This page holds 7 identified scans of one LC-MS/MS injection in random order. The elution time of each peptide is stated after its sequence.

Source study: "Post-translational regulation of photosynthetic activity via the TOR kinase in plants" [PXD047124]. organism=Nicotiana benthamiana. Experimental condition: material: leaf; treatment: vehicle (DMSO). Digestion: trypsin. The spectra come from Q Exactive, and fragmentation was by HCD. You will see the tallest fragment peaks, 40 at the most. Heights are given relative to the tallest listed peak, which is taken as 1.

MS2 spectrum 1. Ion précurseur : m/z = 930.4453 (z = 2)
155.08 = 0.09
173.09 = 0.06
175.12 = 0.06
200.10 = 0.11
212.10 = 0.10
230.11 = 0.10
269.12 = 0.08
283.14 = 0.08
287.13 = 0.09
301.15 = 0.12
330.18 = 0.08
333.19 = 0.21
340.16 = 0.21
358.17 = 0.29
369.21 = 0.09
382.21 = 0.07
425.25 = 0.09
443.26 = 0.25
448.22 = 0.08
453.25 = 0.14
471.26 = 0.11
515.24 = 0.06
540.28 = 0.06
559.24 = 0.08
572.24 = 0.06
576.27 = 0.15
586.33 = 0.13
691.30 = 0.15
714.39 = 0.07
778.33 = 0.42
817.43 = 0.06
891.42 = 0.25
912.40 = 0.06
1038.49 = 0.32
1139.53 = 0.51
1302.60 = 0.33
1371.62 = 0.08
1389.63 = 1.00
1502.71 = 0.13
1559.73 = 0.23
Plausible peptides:
  AGATGISYTFLSDQDWK (99%)
Annotated peaks: 155.08 internal AT-18 | 173.09 internal AT | 200.10 b3 | 212.10 internal GAT-18 | 230.11 internal GAT | 283.14 b4-18 | 287.13 internal GATG | 301.15 b4 | 330.18 a5 | 333.19 y2 | 340.16 b5-18 | 358.17 b5 | 443.26 a6 | 448.22 y3 | 453.25 b6-18 | 471.26 b6 | 540.28 b7-18 | 576.27 y4 | 691.30 y5 | 778.33 y6 | 891.42 y7 | 1038.49 y8 | 1139.53 y9 | 1302.60 y10 | 1371.62 y11-18 | 1389.63 y11 | 1502.71 y12 | 1559.73 y13
Retention time: 38.7 min

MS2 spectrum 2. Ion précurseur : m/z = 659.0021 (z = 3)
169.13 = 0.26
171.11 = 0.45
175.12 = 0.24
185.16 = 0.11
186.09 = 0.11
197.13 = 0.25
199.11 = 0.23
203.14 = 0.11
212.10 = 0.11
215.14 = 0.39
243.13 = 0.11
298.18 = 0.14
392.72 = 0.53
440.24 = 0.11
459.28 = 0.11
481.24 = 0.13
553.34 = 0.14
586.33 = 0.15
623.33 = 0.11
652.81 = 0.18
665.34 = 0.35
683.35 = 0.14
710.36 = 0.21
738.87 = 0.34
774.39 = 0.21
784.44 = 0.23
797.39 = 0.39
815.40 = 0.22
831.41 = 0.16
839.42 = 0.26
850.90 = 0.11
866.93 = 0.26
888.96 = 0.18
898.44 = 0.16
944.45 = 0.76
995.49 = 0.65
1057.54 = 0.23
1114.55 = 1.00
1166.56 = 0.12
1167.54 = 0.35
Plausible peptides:
  ELANAFSELTDPLDQRR (99%)
Annotated peaks: 175.12 y1 | 215.14 a2 | 243.13 b2 | 392.72 y6^2 | 459.28 y3 | 481.24 b5-18 | 665.34 y11^2 | 738.87 y12^2 | 774.39 y13^2 | 784.44 y6 | 831.41 y14^2 | 866.93 y15^2
Retention time: 36.9 min

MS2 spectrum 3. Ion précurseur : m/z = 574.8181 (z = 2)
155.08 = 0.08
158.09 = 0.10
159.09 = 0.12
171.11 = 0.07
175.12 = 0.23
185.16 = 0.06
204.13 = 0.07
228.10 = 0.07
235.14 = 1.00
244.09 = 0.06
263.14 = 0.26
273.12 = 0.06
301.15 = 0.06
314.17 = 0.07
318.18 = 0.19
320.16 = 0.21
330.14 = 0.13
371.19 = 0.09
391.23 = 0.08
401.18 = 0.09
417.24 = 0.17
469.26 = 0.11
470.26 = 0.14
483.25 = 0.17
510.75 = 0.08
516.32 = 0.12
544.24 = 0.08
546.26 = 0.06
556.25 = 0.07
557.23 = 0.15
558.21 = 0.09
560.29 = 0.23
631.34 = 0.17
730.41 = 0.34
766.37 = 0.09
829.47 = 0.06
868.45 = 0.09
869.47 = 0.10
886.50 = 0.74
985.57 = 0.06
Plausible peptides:
  YVGVVDVVNGK (99%)
Annotated peaks: 204.13 y2 | 235.14 a2 | 263.14 b2 | 301.15 y3-17 | 314.17 internal VVD | 318.18 y3 | 320.16 b3 | 371.19 internal GVVD | 417.24 y4 | 516.32 y5 | 631.34 y6 | 730.41 y7 | 829.47 y8 | 869.47 y9-17 | 886.50 y9 | 985.57 y10
Retention time: 22.9 min

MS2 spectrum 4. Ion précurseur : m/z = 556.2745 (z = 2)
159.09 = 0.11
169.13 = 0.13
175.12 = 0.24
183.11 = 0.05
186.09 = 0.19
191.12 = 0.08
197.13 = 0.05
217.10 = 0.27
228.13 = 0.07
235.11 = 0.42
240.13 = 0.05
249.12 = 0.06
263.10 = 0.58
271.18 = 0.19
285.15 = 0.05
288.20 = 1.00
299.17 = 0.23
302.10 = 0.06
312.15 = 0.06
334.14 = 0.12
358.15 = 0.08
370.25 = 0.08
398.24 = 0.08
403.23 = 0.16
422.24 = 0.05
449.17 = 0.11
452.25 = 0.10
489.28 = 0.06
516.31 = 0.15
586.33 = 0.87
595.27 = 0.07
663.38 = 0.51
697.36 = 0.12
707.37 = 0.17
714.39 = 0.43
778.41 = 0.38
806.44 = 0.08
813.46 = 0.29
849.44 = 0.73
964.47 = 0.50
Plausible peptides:
  FDADFIDIR (99%)
Annotated peaks: 175.12 y1 | 235.11 a2 | 263.10 b2 | 271.18 y2-17 | 288.20 y2 | 302.10 internal DAD | 334.14 b3 | 403.23 y3 | 449.17 b4 | 516.31 y4 | 663.38 y5 | 778.41 y6 | 849.44 y7 | 964.47 y8
Retention time: 35.6 min

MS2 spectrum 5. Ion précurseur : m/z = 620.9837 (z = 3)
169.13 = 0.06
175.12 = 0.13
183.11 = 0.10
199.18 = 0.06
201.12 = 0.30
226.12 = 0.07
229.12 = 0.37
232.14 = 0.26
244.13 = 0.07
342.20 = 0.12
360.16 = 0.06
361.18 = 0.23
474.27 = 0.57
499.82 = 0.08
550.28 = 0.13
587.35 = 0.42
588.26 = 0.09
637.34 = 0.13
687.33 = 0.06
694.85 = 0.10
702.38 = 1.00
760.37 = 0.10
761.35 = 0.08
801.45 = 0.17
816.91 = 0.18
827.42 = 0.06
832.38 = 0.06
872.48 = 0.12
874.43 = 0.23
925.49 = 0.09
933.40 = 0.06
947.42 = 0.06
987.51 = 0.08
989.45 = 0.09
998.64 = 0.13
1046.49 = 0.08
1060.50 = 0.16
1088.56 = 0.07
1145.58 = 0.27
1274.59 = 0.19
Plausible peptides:
  IDLMDKGTDAVDILEGR (99%)
Annotated peaks: 175.12 y1 | 201.12 a2 | 229.12 b2 | 232.14 y2 | 244.13 internal DK | 342.20 b3 | 360.16 internal DLM | 361.18 y3 | 474.27 y4 | 587.35 y5 | 588.26 b5 | 637.34 y12^2 | 694.85 y13^2 | 702.38 y6 | 760.37 y14^2 | 801.45 y7 | 816.91 y15^2 | 872.48 y8 | 874.43 b8 | 987.51 y9 | 989.45 b9 | 1060.50 b10 | 1088.56 y10 | 1145.58 y11 | 1274.59 b12
Retention time: 38.1 min

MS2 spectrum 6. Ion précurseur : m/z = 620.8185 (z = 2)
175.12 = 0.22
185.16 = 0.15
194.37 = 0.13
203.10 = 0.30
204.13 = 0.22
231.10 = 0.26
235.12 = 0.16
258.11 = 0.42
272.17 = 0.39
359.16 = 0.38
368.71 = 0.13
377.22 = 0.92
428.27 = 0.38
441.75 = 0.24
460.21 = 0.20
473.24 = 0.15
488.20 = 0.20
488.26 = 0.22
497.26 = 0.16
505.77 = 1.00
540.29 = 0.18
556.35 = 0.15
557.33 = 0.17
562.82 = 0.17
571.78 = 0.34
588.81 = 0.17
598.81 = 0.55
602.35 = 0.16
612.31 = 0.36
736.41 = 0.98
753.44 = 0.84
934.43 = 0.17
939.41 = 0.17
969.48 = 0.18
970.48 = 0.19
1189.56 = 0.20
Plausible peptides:
  TEQEPVERPR (99%)
Annotated peaks: 175.12 y1 | 203.10 a2 | 231.10 b2 | 258.11 internal EQ | 272.17 y2 | 359.16 b3 | 368.71 y6-17^2 | 377.22 y6^2 | 428.27 y3 | 441.75 y7^2 | 488.20 b4 | 497.26 y8-17^2 | 505.77 y8^2 | 540.29 y4-17 | 612.31 p-17^2 | 736.41 y6-17 | 753.44 y6
Retention time: 9.8 min

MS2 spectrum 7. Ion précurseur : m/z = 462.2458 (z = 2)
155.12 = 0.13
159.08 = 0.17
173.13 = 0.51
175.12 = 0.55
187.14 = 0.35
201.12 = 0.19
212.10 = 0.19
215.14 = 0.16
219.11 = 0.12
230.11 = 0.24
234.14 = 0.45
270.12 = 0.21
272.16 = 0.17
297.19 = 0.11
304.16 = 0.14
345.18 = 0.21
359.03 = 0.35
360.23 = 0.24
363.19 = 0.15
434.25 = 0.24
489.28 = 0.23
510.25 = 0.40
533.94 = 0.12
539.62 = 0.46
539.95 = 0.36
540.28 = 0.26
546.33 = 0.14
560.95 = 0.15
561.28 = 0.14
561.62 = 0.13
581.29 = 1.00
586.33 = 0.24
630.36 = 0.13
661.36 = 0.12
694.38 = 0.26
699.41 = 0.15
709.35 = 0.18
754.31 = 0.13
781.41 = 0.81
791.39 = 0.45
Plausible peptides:
  AASLAFESK (99%)
Annotated peaks: 212.10 b3-18 | 230.11 b3 | 234.14 y2 | 272.16 internal ASL | 345.18 y3-18 | 363.19 y3 | 510.25 y4 | 581.29 y5 | 694.38 y6 | 781.41 y7
Retention time: 15.4 min